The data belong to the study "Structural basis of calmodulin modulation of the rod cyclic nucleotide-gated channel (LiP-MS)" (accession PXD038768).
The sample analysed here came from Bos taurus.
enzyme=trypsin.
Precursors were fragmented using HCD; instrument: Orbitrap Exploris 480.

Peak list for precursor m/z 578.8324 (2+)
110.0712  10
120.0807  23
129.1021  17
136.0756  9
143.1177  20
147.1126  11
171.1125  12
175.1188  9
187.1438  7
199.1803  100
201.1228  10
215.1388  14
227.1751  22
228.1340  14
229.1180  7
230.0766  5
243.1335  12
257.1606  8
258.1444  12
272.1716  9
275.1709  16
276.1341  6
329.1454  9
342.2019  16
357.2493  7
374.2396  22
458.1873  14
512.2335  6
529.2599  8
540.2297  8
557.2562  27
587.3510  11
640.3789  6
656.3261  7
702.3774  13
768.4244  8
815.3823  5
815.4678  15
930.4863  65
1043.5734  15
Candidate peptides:
* IIDLDNVVQK (99%)
Formula: C51H89N13O17 | Matched intensity: 65% | Bond coverage: 8 of 9 | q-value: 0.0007 | Source protein: MICOS complex subunit MIC60 (IMMT, F1MXX0) | Protein positions: 324-333 | Species: Bos taurus | Cleavage: one end was not made by the enzyme | Order not fixed by the main ion series: N6-V7
Assignments: y1 (147.1126); y2 (275.1709); y3 (374.2396); y5 (587.3510); y6 (702.3774); y7 (815.4678); y8 (930.4863); y9 (1043.5734); b2 (227.1751); b3 (342.2019); y1-H2O (129.1021); y2-H2O (257.1606); y2-NH3 (258.1444); a2 (199.1803); int. ID-CO (201.1228); int. VQ (228.1340); int. ID (229.1180); int. DN (230.0766); int. DNV (329.1454); int. DLDN (458.1873)